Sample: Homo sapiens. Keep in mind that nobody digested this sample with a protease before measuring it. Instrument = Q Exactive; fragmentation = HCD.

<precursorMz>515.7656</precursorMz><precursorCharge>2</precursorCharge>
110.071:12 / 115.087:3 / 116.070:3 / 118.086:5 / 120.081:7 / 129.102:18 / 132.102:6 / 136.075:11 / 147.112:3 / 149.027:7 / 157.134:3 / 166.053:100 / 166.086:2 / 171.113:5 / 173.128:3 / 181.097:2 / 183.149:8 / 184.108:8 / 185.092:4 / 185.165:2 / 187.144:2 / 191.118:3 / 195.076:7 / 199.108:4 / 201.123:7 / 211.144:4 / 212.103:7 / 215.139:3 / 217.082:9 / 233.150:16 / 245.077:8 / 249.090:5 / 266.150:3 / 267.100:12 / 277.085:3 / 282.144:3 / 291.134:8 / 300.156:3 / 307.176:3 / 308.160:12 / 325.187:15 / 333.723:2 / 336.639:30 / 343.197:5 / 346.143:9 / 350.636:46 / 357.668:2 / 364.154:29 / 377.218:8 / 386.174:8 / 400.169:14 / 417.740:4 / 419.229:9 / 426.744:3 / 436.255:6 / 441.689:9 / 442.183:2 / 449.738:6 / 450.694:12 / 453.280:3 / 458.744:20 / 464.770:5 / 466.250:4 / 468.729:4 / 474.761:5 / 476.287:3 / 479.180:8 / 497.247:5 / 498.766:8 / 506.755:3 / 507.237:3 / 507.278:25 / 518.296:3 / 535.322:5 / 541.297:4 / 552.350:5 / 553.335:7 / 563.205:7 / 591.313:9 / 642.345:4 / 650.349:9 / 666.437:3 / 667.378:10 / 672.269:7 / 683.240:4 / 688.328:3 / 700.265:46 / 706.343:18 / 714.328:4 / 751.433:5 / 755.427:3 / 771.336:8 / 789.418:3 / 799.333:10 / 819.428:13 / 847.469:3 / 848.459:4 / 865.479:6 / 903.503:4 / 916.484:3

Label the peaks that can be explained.
166.053 → y1
267.100 → y2
364.154 → y3
479.180 → y4
706.343 → y6
819.428 → y7
916.484 → y8
458.744 → y8++
212.103 → b2
325.187 → b3
453.280 → b4
552.350 → b5
667.378 → b6
865.479 → b8
249.090 → y2-H2O
300.156 → y3-CH4SO
346.143 → y3-H2O
642.345 → y6-CH4SO
688.328 → y6-H2O
755.427 → y7-CH4SO
426.744 → y8-CH4SO++
449.738 → y8-H2O++
195.076 → b2-NH3
307.176 → b3-H2O
308.160 → b3-NH3
436.255 → b4-NH3
535.322 → b5-NH3
650.349 → b6-NH3
847.469 → b8-H2O
848.459 → b8-NH3
184.108 → a2
506.755 → precursor-H2O++
343.197 → internal-KVD
553.335 → internal-PIKVD

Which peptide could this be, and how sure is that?
NPIKVDPTM[Oxidation] [0.99]

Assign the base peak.
m/z 166.053 is labelled y1, which refers to the last residue (M), charge 1+.

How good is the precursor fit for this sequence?
The calculated m/z comes out at 515.7655, for an error of +0.2 ppm.